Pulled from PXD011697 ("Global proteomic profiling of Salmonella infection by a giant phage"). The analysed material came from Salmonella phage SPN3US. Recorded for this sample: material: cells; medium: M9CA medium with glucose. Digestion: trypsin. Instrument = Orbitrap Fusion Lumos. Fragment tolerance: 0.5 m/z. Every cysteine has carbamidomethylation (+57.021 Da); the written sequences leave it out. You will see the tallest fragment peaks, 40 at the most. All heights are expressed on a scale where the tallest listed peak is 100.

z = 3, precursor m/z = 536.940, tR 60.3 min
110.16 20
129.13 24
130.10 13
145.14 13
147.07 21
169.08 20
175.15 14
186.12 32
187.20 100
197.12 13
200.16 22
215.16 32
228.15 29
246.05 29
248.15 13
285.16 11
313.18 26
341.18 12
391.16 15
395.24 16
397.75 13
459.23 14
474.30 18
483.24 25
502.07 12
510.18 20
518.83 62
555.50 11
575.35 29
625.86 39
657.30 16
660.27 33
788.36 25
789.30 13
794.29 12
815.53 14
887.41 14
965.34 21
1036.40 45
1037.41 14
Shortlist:
1. SGTLTIAGNHFDFTK (0.99)
Modified residues: none
Elemental formula: C72H109N19O23
Calculated monoisotopic mass: 1607.7944 Da
Bond coverage: 12 of 14
Peaks accounted for: 147.07 [y1]; 248.15 [y2]; 395.24 [y3]; 510.18 [y4]; 657.30 [y5]; 794.29 [y6]; 397.75 [y6++]; 965.34 [y8]; 483.24 [y8++]; 1036.40 [y9]; 518.83 [y9++]; 575.35 [y10++]; 625.86 [y11++]; 145.14 [b2]; 246.05 [b3]; 129.13 [y1-H2O]; 474.30 [y8-H2O++]; 341.18 [b4-H2O]; 110.16 [immonium H]; 1037.41 [y9 13C]